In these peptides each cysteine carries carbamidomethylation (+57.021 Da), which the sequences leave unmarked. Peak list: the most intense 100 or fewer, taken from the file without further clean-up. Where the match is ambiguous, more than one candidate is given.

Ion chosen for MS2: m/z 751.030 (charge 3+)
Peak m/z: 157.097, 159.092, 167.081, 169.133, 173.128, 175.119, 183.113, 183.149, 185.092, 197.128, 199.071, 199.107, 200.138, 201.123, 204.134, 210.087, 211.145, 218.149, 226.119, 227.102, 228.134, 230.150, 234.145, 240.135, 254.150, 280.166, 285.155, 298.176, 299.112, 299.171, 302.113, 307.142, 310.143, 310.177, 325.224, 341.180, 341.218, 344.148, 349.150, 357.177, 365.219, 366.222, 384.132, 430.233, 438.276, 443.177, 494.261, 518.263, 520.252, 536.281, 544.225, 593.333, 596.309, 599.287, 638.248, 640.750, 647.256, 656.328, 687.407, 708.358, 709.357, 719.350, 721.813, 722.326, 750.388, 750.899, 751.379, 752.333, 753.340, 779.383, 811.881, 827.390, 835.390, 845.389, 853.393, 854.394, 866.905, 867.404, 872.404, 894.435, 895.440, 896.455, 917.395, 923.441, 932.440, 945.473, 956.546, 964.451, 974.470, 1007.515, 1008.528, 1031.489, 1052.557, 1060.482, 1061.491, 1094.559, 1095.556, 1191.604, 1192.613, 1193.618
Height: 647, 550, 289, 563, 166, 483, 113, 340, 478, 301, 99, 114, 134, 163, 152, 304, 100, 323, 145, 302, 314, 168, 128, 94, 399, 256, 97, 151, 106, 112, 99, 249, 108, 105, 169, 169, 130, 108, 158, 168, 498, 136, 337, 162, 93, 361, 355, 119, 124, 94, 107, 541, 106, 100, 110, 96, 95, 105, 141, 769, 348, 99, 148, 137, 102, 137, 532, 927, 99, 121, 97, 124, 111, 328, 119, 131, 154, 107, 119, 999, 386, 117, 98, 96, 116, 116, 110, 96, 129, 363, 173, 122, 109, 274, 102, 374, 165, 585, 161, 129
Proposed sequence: TKEAPETDTSPSLWDVEFAK (confident)
Modifications: none | Monoisotopic mass: 2250.0692 Da | Cleavages seen: 13 of 19 | Protein match: Small ribosomal subunit protein mS31 (MRPS31, Q92665) | Residues: 265-284 | Organism: Homo sapiens | Neutral mass: 2250.068 Da | Residues whose order the peaks leave open: T1-K2, E3-A4, P5-E6, T7-D8, T9-S10, A19-K20
Peaks accounted for: [(218.149, "y2+"), (365.219, "y3+"), (183.113, "y3++"), (494.261, "y4+"), (593.333, "y5+"), (708.358, "y6+"), (894.435, "y7+"), (1007.515, "y8+"), (1094.559, "y9+"), (1191.604, "y10+"), (596.309, "y10++"), (230.150, "b2+"), (430.233, "b4+"), (656.328, "b6+"), (872.404, "b8+"), (1060.482, "b10+"), (200.138, "y2-H2O+"), (201.123, "y2-NH3+"), (341.180, "b3-H2O+"), (854.394, "b8-H2O+"), (280.166, "internal PSL-H2O"), (298.176, "internal PSL"), (344.148, "internal DVE"), (443.177, "internal PETD"), (544.225, "internal PETDT"), (599.287, "internal PSLWD"), (159.092, "imm. W"), (366.222, "y3+ iso1"), (709.357, "y6+ iso1"), (895.440, "y7+ iso1"), (1008.528, "y8+ iso1"), (1061.491, "b10+ iso1"), (1095.556, "y9+ iso1"), (1192.613, "y10+ iso1"), (1193.618, "y10+ iso2")]

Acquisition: The sample analysed here came from Homo sapiens. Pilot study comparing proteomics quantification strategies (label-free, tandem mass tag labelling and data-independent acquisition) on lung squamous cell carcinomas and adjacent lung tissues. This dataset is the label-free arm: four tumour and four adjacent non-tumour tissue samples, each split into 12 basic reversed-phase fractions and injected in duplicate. Conditions of this sample: material: lung tissue; clinical group: lung squamous cell carcinoma tumor; method: label-free LC-MS/MS, Q Exactive, basic reversed-phase fractionation; fraction: bRPLC fraction 12. Fragmented by HCD.